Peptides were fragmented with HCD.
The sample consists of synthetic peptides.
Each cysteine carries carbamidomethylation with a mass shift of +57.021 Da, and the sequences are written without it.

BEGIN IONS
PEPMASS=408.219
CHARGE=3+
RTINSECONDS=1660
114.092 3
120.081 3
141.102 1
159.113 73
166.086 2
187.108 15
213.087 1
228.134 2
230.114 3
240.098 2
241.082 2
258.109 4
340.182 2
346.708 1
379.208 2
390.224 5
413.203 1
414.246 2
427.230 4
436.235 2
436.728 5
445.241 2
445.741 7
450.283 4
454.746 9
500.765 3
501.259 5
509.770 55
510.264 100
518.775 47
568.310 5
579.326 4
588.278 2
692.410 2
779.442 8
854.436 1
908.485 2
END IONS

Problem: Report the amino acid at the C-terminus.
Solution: It is phenylalanine (F).

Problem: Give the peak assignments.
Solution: 120.081 (imm. F); 159.113 (a2); 166.086 (y1); 187.108 (b2); 228.134 (internal VQ); 230.114 (internal QE-CO); 240.098 (internal QE-H2O); 258.109 (internal QE); 346.708 (y5²⁺); 379.208 (y9³⁺); 390.224 (y6²⁺); 414.246 (internal ERK); 445.741 (y7-H2O²⁺); 450.283 (y3); 454.746 (y7²⁺); 509.770 (y8-H2O²⁺); 510.264 (y8-NH3²⁺); 518.775 (y8²⁺); 568.310 (y9²⁺); 579.326 (y4); 692.410 (y5); 779.442 (y6); 908.485 (y7)

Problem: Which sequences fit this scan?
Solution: SVQESLERKF (very strong, 99%)